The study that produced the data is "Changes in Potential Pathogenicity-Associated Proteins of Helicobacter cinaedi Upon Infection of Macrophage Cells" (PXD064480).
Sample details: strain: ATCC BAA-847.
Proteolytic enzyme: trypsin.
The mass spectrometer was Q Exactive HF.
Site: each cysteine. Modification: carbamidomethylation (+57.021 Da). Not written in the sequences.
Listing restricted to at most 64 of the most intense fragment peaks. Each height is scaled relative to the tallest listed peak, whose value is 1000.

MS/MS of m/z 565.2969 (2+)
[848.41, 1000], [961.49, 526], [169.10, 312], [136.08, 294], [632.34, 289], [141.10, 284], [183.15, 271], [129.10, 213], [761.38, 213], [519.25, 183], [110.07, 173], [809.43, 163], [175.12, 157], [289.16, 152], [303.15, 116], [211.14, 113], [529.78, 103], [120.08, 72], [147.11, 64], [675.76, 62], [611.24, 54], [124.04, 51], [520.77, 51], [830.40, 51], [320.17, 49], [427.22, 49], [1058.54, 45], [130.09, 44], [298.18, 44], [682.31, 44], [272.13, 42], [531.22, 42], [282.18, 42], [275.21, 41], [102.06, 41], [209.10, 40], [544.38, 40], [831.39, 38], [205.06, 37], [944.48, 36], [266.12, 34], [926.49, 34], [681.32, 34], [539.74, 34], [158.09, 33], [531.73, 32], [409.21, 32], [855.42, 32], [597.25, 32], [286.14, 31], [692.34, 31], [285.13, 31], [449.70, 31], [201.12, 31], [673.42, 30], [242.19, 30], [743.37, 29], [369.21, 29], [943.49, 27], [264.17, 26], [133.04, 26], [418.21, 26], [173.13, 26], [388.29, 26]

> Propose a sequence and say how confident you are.
APLSEITENR
Match confidence: 99%
Alternative assignments: nothing close

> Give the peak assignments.
- y7, 848.41
- y8, 961.49
- b2, 169.10
- y5, 632.34
- a2, 141.10
- int. PL-CO, 183.15
- y6, 761.38
- y4, 519.25
- y1, 175.12
- y2, 289.16
- int. PL, 211.14
- y9^2, 529.78
- y9-H2O^2, 520.77
- y7-H2O, 830.40
- int. PLSE, 427.22
- y9, 1058.54
- int. PLS, 298.18
- y2-NH3, 272.13
- b3, 282.18
- imm. E, 102.06
- y7-NH3, 831.39
- y1-NH3, 158.09
- int. LS, 201.12
- y6-H2O, 743.37
- b4, 369.21
- y8-H2O, 943.49
- b3-H2O, 264.17
- y3, 418.21
- int. LS-CO, 173.13

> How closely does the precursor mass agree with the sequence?
Calculated m/z: 565.2960; error: +1.5 ppm.

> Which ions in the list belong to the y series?
y1, y2, y3, y4, y5, y6, y7, y8 and y9.